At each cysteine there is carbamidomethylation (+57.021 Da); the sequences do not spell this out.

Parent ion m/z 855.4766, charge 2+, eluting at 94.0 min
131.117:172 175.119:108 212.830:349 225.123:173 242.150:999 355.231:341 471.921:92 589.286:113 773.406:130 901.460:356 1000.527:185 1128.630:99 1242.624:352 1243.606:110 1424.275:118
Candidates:
  LQLLNQVQAINWNR	very high, 99%
Mods: none
Backbone bonds with an ion: 8 of 13
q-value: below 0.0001
Labelled peaks:
mz,ion
175.119,y1
225.123,b2-NH3
242.150,b2
355.231,b3
589.286,y4
773.406,y6
901.460,y7
1000.527,y8
1242.624,y10

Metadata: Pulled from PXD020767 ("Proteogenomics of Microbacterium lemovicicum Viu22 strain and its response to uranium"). Species of origin: Microbacterium sp. LEw-1055. Shotgun proteomics of the bacterium Microbacterium lemovicicum Viu22 exposed to 10 µM uranyl nitrate versus an untreated control, sampled at 30 min, 4 h and 24 h. Proteins were identified against a database derived from the strain's complete genome. Sample details: strain: Viu22. The protease used was trypsin. Note that the instrument was Q Exactive HF.